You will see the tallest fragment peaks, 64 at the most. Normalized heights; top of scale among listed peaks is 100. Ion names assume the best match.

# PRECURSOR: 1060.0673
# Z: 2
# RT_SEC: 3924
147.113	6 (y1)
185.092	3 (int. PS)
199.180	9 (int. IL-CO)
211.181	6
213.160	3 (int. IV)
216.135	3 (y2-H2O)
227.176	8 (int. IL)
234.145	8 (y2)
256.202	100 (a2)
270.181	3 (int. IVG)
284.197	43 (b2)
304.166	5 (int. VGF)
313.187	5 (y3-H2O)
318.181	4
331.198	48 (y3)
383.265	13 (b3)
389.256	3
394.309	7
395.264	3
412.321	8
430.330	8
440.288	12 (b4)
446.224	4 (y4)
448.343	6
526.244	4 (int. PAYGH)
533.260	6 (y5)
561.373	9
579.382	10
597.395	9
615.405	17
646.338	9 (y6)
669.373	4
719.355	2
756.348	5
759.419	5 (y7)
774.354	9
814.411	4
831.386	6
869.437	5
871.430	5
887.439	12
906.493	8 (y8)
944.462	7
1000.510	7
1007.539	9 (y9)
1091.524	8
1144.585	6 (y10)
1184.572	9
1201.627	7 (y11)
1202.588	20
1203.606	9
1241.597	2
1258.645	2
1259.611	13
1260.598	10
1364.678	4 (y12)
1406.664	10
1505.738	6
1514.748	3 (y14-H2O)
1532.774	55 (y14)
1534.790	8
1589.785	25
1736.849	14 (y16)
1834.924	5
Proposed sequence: (+57.02)-LIVGFPAYGHTFILSDPSK
Confidence in the match: medium
Measured neutral mass: 2118.120 Da

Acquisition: Sample from Mus musculus. The study asks whether intra-articular senolytic treatment (UBX0101, a p53/MDM2 interaction inhibitor) changes oxidative post-translational modifications (advanced glycation and lipoxidation end products) and protein abundance in knee joint cartilage of young and aged mice with surgically induced osteoarthritis. Young (10 week) and aged (19 month) male mice received anterior cruciate ligament transection and then vehicle or UBX0101 injections, and cartilage proteins were analysed by label-free proteomics. Sample conditions: strain: C57BL/6; material: knee joint cartilage; health: osteoarthritis (anterior cruciate ligament transection). Proteolysis: trypsin. Acquisition was done on Q Exactive HF.